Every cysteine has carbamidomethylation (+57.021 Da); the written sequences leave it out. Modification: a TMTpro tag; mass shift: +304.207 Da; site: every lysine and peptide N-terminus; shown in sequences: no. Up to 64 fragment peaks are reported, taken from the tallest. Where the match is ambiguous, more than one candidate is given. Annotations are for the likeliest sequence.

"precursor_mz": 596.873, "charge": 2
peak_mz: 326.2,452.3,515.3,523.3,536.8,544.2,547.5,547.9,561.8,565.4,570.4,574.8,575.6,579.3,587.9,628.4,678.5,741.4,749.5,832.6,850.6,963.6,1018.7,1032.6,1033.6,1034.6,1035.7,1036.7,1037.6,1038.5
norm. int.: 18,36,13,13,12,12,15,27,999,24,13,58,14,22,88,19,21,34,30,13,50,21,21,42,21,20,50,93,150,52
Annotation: 741.4 -> y7 | 452.3 -> b1 +F | 565.4 -> b2 +L | 678.5 -> b3 +L | 749.5 -> b4 +A | 850.6 -> b5 +T | 1018.7 -> b7 +PA | 587.9 -> precursor-H2O^2+
Assignment: FLLATPAR
Reliability: 90%
Cleavages seen: 6 of 7; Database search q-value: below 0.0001; Protein: 4-alpha-glucanotransferase (KY5_2788c, A0A291Q8G0); Position in protein: 623-630; Order taken from the database: P6-A7

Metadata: Sampled organism(s): Streptomyces formicae. Sample conditions: material: whole-cell biomass; medium: SFM agar; time: 5 days growth. Peptides were generated by digestion with trypsin. Which instrument and fragmentation? Orbitrap Eclipse and CID. Fragment masses are of low resolution, good to about 0.5 m/z.